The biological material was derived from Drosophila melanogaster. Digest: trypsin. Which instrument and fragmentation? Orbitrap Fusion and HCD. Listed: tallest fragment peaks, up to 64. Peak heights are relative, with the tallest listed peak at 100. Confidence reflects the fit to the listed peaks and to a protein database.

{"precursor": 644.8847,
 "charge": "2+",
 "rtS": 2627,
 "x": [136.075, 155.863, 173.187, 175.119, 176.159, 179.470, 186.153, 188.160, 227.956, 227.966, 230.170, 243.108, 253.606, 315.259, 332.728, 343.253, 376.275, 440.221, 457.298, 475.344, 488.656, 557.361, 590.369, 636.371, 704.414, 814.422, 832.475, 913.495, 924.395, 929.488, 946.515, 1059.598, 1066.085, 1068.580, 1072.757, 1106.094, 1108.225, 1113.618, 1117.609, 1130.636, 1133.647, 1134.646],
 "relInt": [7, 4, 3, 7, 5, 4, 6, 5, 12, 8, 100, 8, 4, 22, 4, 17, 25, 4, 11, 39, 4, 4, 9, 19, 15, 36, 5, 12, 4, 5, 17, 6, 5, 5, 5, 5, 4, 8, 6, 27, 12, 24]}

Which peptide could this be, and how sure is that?
[TMT6plex]-INQNDVK[TMT6plex]
Confidence: 99%

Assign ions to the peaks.
230.170 intact tag
243.108 internal-NQ
315.259 a1+
343.253 b1+
376.275 y1+
457.298 b2+
475.344 y2+
557.361 a3+
590.369 y3+
636.371 precursor-NH3++
704.414 y4+
814.422 b5+
832.475 y5+
913.495 b6+
929.488 y6-NH3+
946.515 y6+

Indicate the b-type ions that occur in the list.
b1, b2, b5 and b6.

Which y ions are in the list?
y1, y2, y3, y4, y5 and y6.